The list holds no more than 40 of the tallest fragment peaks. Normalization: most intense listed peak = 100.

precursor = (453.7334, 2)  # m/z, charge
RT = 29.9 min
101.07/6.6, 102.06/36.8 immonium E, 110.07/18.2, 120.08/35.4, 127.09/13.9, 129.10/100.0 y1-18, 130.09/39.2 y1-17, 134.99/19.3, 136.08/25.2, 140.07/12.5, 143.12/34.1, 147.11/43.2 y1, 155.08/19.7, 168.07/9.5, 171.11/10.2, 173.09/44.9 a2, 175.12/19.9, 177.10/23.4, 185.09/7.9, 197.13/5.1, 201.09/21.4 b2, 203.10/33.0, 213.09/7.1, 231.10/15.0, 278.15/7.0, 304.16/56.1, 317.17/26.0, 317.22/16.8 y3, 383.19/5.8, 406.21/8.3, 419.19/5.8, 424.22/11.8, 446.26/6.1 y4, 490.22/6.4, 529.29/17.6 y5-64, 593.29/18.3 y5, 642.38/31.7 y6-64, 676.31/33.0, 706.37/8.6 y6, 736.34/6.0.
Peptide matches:
1. AEIM[Oxidation]EGLK, probability 99%
Formula: C38H67N9O14S | Calculated mass: 905.4528 Da | Precursor mass error: -0.6 ppm | Intensity explained: 44% | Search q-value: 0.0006 | Protein: Arginine--tRNA ligase (argS, A0AA87TEW0) | Residues: 279-286 | Order not shown by the fragments: A1-E2, G6-L7

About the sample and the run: Enzyme used for proteolysis: trypsin. Instrument of acquisition: Q Exactive.